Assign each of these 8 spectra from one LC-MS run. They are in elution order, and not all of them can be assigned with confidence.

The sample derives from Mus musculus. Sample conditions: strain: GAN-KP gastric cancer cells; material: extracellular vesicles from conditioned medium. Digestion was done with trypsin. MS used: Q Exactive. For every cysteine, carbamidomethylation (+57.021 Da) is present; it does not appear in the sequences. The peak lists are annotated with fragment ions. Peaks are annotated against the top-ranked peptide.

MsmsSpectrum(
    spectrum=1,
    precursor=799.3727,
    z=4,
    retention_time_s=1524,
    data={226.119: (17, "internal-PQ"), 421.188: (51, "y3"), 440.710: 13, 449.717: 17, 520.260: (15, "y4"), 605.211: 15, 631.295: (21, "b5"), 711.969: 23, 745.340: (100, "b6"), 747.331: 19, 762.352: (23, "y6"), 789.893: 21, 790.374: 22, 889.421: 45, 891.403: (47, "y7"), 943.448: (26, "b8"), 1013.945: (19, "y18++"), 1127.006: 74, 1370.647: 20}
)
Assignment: SRLCNNPTPQFGGKDCVGDVTENQVCNK (high, 90%)
PTMs: only the fixed ones
Explained intensity: 54%
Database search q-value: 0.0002
Organism: Mus musculus

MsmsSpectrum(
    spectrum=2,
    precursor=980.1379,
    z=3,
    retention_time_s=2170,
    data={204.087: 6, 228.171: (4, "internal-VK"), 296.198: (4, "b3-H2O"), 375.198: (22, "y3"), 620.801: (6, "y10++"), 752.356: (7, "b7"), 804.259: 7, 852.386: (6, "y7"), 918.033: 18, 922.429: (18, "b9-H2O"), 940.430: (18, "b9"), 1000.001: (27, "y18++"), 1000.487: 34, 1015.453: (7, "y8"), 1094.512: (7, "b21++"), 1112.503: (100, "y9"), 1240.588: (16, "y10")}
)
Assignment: LSLEGDHSTPPSAYGSVKPYTNFDAER (high, 90%)
PTMs: none
Explained intensity: 79%
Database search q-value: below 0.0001
Organism: Mus musculus

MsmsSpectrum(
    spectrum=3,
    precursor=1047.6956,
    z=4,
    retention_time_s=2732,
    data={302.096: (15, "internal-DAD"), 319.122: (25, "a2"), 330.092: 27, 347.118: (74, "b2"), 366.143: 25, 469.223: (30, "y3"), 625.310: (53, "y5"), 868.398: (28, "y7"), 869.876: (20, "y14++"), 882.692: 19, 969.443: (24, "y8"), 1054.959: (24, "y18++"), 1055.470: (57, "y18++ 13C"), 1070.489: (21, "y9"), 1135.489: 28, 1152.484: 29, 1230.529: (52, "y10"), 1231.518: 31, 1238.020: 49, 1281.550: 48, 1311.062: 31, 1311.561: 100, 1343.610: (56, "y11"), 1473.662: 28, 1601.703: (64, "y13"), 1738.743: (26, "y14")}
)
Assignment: WCGTTQNYDADQKFGFCPMAAHEEICTTNEGVMYR (high, 90%)
PTMs: only the fixed ones
Explained intensity: 58%
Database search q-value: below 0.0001
Organism: Mus musculus

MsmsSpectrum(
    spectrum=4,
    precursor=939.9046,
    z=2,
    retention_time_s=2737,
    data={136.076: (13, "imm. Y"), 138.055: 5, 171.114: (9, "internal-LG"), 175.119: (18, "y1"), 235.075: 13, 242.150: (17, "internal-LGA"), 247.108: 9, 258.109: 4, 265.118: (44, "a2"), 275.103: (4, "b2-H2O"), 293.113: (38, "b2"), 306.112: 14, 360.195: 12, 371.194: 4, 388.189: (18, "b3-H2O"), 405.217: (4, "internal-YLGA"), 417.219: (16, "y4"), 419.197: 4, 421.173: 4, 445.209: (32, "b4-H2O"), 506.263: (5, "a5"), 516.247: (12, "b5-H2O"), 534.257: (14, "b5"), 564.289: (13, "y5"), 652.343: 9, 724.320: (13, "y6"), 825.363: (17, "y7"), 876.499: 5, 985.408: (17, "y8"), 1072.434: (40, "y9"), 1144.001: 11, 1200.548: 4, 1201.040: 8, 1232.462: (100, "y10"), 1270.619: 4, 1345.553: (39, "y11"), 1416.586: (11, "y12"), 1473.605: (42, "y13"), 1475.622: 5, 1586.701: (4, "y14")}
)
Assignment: EYLGAICSCTCFGGQR (very high, 99%)
PTMs: only the fixed ones
Explained intensity: 82%
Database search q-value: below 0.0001
Organism: Mus musculus

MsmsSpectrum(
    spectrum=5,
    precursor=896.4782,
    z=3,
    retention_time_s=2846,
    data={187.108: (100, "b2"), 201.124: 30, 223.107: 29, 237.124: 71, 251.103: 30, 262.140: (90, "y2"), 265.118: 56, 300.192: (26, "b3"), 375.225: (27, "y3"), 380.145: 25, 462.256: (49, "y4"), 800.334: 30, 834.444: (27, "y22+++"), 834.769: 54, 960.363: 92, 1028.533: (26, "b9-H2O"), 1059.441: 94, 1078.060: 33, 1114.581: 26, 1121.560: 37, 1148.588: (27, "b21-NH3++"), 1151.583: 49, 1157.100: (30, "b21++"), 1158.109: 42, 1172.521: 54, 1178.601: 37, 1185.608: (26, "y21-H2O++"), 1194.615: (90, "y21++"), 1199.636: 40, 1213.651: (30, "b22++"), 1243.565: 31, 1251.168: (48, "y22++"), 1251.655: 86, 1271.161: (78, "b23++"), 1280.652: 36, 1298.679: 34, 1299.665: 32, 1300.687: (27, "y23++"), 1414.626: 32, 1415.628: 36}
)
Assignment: SVISFVCRPEAGPTNRPMLISLDK (high, 90%)
PTMs: only the fixed ones
Explained intensity: 39%
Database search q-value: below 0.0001
Organism: Mus musculus

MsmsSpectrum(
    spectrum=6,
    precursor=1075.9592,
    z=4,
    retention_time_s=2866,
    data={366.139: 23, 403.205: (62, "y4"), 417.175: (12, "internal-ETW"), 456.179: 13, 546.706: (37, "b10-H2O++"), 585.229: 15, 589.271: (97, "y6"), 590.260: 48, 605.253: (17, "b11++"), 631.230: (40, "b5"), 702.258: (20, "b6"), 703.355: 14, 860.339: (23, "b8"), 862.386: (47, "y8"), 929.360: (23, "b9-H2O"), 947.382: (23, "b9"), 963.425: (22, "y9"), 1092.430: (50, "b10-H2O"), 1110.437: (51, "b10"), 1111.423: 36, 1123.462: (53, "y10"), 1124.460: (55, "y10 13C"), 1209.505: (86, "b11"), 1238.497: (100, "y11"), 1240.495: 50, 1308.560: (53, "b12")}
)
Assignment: CFDHAAGTSYVVGETWEKPYQGWM(ox)M(ox)VDCTCLGEGNGR (high, 90%)
PTMs: oxidation on M24 and oxidation on M25
Explained intensity: 81%
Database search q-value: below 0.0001
Organism: Mus musculus

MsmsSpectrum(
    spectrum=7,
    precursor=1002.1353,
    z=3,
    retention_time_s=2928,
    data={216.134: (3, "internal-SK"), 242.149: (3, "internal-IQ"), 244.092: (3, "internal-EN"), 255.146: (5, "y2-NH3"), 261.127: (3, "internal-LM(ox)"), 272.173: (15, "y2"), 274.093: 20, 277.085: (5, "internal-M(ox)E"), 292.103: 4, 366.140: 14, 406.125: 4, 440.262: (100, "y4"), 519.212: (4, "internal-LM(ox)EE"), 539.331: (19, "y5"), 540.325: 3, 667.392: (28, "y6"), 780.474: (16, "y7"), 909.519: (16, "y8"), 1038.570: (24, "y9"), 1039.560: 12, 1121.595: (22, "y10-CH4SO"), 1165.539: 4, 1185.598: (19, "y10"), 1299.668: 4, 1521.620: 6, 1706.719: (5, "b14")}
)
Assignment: VSKEEETDENETEWLM(ox)EEIQVPAPR (high, 90%)
PTMs: oxidation on M16
Explained intensity: 80%
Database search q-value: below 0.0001
Organism: Mus musculus

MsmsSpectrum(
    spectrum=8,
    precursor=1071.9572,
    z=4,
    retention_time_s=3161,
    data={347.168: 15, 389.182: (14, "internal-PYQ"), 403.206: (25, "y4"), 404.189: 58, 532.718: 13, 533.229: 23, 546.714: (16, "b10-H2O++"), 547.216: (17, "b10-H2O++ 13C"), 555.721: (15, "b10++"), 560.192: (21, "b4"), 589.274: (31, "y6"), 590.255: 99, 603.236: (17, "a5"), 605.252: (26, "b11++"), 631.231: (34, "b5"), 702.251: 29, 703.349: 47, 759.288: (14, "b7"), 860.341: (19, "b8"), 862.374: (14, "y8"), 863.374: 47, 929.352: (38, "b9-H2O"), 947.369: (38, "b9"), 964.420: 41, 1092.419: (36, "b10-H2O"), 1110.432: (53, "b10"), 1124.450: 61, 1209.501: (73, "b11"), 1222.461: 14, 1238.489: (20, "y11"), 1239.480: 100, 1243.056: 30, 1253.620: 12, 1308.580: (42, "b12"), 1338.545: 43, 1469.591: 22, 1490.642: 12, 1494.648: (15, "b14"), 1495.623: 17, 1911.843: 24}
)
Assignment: CFDHAAGTSYVVGETWEKPYQGWMM(ox)VDCTCLGEGNGR (low, 50%); CFDHAAGTSYVVGETWEKPYQGWM(ox)MVDCTCLGEGNGR (very low, 35%)
Organism: Mus musculus